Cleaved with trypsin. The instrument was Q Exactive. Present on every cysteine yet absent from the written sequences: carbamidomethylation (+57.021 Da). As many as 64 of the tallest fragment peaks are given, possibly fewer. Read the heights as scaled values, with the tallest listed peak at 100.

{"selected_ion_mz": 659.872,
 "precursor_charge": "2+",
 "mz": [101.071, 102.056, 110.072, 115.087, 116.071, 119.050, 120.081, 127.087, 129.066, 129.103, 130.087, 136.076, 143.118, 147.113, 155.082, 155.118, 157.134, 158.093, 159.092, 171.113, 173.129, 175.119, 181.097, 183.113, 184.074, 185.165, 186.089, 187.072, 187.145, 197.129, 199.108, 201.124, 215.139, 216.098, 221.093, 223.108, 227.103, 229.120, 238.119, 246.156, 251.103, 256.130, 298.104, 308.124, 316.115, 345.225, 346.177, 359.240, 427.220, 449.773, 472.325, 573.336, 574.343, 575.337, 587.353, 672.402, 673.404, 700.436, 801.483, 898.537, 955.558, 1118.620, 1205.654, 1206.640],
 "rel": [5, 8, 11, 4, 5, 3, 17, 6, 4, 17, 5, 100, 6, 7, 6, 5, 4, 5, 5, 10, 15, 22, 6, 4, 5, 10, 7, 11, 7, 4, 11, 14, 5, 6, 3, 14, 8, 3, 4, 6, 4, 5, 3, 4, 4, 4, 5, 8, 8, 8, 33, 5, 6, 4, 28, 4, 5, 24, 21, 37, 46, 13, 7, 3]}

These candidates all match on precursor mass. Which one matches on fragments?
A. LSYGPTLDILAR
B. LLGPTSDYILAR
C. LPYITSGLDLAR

A
Matched b and y ions by option: 13 for A, 5 for B and 5 for C.

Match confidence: 0.99
Assignments: 127.087 [int. GP-CO] | 136.076 [Y immonium] | 155.082 [int. GP] | 158.093 [y1-NH3+] | 171.113 [int. PT-CO] | 173.129 [a2+] | 175.119 [y1+] | 181.097 [int. PT-H2O] | 183.113 [b2-H2O+] | 187.145 [int. TL-CO] | 197.129 [int. TL-H2O] | 199.108 [int. PT] | 201.124 [b2+] | 215.139 [int. TL] | 221.093 [int. YG] | 223.108 [int. SY-CO] | 229.120 [int. LD] | 238.119 [int. GPT-H2O] | 246.156 [y2+] | 251.103 [int. SY] | 256.130 [int. GPT] | 308.124 [int. SYG] | 346.177 [b3-H2O+] | 359.240 [y3+] | 427.220 [int. PTLD] | 449.773 [y8++] | 472.325 [y4+] | 587.353 [y5+] | 700.436 [y6+] | 801.483 [y7+] | 898.537 [y8+] | 955.558 [y9+] | 1118.620 [y10+] | 1205.654 [y11+]